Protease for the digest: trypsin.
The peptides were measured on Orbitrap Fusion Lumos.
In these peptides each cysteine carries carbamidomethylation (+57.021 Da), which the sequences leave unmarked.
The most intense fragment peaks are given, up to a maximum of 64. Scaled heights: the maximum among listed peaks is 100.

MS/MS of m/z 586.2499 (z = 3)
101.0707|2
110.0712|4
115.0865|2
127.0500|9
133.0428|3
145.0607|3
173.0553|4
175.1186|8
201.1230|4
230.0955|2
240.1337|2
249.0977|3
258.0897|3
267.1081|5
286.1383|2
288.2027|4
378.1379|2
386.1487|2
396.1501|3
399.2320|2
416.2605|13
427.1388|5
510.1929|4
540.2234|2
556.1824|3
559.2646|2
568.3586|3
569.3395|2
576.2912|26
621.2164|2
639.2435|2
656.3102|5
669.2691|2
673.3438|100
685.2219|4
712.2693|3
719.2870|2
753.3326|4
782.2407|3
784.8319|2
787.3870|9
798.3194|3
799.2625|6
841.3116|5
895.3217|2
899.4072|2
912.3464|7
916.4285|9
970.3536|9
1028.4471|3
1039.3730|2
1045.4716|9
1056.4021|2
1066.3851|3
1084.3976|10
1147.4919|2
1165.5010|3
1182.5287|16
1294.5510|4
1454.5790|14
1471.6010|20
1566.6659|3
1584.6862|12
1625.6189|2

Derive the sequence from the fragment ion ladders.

With a charge of 3+, the precursor at m/z 586.2499 amounts to 1755.728 Da as a neutral molecule.

Start at 19.018 (water plus a proton) and follow the y series from the C-terminus:
y1 175.1186: +156.1008 = R
y2 288.2027: +113.0841 = L/I
y3 416.2605: +128.0578 = Q
y4 576.2912: +160.0307 = C(+57.02)
y5 673.3438: +97.0526 = P
y6 787.3870: +114.0432 = N
y7 916.4285: +129.0415 = E
y8 1045.4716: +129.0431 = E
y9 1182.5287: +137.0571 = H
y11 1471.6010: +289.0723 = perhaps C(+57.02) + E (order unknown)
y12 1584.6862: +113.0852 = L/I
Gap from the last y ion to MH+: 172.05 = perhaps D + G (order unknown)

Reading the b ions from the N-terminus, with a proton (1.007) as the start:
b2 173.0553: +172.0480 = perhaps D + G (order unknown)
b3 286.1383: +113.0830 = L/I
b? 712.2693: +426.1310 = an open gap
b? 841.3116: +129.0423 = E
b? 970.3536: +129.0420 = E
b? 1084.3976: +114.0440 = N

Sequence with mass gaps: (172.0480 Da)L(289.0723 Da)HEENPCQLR. Mass does not tell L from I, so L stands for either.

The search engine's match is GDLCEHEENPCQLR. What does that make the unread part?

- GD: calculated 172.048, observed 172.0480
- C(cam)E: calculated 289.073, observed 289.0723
The peptide's calculated mass is 1755.730 Da.

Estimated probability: 99%
Interpreted peaks: 175.1186 -> y1; 288.2027 -> y2; 416.2605 -> y3; 576.2912 -> y4; 673.3438 -> y5; 787.3870 -> y6; 916.4285 -> y7; 1045.4716 -> y8; 1182.5287 -> y9; 1471.6010 -> y11; 1584.6862 -> y12; 173.0553 -> b2; 286.1383 -> b3; 712.2693 -> b6; 841.3116 -> b7; 970.3536 -> b8; 1084.3976 -> b9; 399.2320 -> y3-NH3; 559.2646 -> y4-NH3; 656.3102 -> y5-NH3; 899.4072 -> y7-NH3; 1028.4471 -> y8-NH3; 1165.5010 -> y9-NH3; 1294.5510 -> y10-NH3; 1454.5790 -> y11-NH3; 1566.6659 -> y12-H2O; 1066.3851 -> b9-H2O; 145.0607 -> a2; 1056.4021 -> a9; 230.0955 -> internal PC-CO; 249.0977 -> internal EH-H2O; 258.0897 -> internal PC; 267.1081 -> internal EH; 378.1379 -> internal EHE-H2O; 386.1487 -> internal PCQ; 396.1501 -> internal EHE; 427.1388 -> internal CEH; 510.1929 -> internal HEEN; 540.2234 -> internal LCEH; 556.1824 -> internal CEHE; 101.0707 -> imm Q; 110.0712 -> imm H; 133.0428 -> imm C(cam)